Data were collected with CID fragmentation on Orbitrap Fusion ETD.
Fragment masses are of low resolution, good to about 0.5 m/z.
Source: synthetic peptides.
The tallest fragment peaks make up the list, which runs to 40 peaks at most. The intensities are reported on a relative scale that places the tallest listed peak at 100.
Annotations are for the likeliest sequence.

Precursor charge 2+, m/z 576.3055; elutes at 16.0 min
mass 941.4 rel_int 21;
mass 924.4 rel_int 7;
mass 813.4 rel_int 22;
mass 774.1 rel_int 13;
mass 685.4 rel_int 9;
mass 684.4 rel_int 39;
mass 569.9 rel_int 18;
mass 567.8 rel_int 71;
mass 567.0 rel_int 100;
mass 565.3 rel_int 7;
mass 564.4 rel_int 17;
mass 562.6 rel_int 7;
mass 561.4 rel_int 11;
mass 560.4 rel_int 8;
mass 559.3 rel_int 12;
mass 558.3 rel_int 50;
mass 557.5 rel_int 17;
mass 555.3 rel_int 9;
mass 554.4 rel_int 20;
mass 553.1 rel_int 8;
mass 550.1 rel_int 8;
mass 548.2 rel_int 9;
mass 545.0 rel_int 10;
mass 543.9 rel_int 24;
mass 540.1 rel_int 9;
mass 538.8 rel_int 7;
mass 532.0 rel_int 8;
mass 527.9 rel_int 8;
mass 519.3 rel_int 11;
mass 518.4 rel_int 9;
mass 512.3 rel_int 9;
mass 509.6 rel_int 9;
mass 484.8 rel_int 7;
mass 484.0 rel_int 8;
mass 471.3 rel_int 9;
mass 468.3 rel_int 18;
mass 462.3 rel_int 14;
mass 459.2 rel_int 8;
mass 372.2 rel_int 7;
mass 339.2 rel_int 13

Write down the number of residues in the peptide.
The peptide has 10 residues.

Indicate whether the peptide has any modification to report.
No, there is none to report.

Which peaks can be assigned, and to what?
567.0 [p-H2O²⁺], 684.4 [y6], 813.4 [y7], 941.4 [y8], 468.3 [b4], 339.2 [b3], 471.3 [y8²⁺], 548.2 [b5-NH3], 685.4 [y6 M+1], 459.2 [y4], 527.9 [y9²⁺], 372.2 [y3], 565.3 [b5], 924.4 [y8-NH3]

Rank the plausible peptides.
PLQEPQSPQK
Match confidence: 99%

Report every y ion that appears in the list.
y3, y4, y6, y7, y8 and y9.

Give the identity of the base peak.
The ion p-H2O²⁺ gives the peak at m/z 567.0; it corresponds to the whole peptide after loss of water.

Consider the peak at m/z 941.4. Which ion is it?
Peak m/z 941.4 -> y8: the last 8 residues (QEPQSPQK), charge 1+.